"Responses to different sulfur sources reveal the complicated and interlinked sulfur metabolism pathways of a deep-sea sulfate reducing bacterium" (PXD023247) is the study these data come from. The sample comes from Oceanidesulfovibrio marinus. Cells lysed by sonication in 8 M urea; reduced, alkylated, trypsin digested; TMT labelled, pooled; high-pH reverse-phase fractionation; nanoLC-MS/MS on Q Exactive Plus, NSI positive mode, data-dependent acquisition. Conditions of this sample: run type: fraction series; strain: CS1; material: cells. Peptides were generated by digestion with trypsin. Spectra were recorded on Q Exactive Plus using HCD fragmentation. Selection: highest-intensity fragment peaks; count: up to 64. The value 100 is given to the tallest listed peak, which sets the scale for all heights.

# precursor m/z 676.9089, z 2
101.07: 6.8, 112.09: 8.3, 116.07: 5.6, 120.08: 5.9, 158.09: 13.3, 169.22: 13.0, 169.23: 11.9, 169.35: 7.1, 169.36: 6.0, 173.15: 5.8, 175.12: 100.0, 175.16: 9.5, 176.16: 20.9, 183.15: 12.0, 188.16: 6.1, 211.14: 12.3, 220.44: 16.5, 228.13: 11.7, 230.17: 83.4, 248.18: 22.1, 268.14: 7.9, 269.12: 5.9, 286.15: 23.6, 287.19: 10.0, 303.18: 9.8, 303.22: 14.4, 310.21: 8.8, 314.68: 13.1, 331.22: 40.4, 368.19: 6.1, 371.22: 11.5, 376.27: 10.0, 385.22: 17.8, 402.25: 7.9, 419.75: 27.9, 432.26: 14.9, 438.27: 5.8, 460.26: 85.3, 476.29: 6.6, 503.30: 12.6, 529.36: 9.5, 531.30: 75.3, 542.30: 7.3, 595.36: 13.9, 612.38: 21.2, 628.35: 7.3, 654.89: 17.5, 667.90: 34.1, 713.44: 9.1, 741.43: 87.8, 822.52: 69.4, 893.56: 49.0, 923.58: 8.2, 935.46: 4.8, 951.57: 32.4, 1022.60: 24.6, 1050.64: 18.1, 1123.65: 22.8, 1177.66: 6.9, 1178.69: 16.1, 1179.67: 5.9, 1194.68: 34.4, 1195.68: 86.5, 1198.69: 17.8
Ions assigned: immonium Q at 101.07 | immonium R-NH3 at 112.09 | y1-NH3+ at 158.09 | y1+ at 175.12 | int PL-CO at 183.15 | int PL at 211.14 | int VQ at 228.13 | tag ion at 230.17 | y2-NH3+ at 286.15 | y2+ at 303.18 | a1+ at 303.22 | int PIV at 310.21 | b1+ at 331.22 | y3-NH3+ at 385.22 | y3+ at 402.25 | a2+ at 432.26 | int PIVQ at 438.27 | b2+ at 460.26 | a3+ at 503.30 | b3+ at 531.30 | y5-NH3+ at 595.36 | y5+ at 612.38 | b4+ at 628.35 | p-H2O++ at 667.90 | a5+ at 713.44 | b5+ at 741.43 | y7+ at 822.52 | y8+ at 893.56 | a7+ at 923.58 | b7+ at 951.57 | y9+ at 1022.60 | b8+ at 1050.64 | b9+ at 1178.69
Shortlist:
1. (tmt)-TEAPLPIVQR | high, 99%
Modifications: a TMT 6/10/11-plex tag on the N-terminus
Chemical formula: C58[13C]4H106N15[15N]O17
Calculated monoisotopic mass: 1351.8026 Da
Precursor mass error: +0.4 ppm
Matched intensity: 68%
Cleavages seen: 8 of 9
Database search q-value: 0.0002
Residues whose order the peaks leave open: P6-I7